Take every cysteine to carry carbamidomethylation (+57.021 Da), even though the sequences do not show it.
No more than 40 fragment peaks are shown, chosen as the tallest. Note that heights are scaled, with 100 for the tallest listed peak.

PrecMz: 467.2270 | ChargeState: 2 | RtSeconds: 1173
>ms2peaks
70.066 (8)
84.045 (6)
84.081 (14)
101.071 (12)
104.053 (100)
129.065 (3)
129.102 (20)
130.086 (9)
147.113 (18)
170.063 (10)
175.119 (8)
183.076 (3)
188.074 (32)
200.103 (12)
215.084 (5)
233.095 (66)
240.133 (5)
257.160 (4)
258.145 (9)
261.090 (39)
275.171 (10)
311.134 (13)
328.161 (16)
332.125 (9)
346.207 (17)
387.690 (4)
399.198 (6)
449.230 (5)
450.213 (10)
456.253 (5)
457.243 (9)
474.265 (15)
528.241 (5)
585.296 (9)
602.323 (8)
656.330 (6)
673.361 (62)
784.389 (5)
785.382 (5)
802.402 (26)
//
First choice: MEAQQAQK
Match confidence: confident
Modifications: none | Formula: C37H64N12O14S | Monoisotopic mass: 932.4386 Da | Mass error: +0.9 ppm | Backbone bonds with an ion: 7 of 7 | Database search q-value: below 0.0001 | Neutral mass: 932.439 Da
Explained peaks: 84.05 Imm-E-H2O, 84.08 Imm-K-NH3, 101.07 Imm-Q, 104.05 Imm-M, 129.10 y1-H2O, 130.09 y1-NH3, 147.11 y1, 200.10 int(AQ), 233.10 a2, 257.16 y2-H2O, 258.15 y2-NH3, 261.09 b2, 275.17 y2, 328.16 int(AQQ), 332.13 b3, 346.21 y3, 399.20 int(AQQA), 456.25 y4-H2O, 457.24 y4-NH3, 474.27 y4, 585.30 y5-NH3, 602.32 y5, 656.33 y6-NH3, 673.36 y6, 784.39 y7-H2O, 785.38 y7-NH3, 802.40 y7

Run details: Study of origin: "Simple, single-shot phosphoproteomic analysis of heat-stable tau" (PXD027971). The study covers Macaca mulatta and Rattus norvegicus. Recorded for this sample: material: dorsolateral prefrontal cortex; time: 28.6 years of age; age group: aged; extract: heat-stable fraction, total lysate (unenriched). Protease used: trypsin. The mass spectrometer used for acquisition was Q Exactive.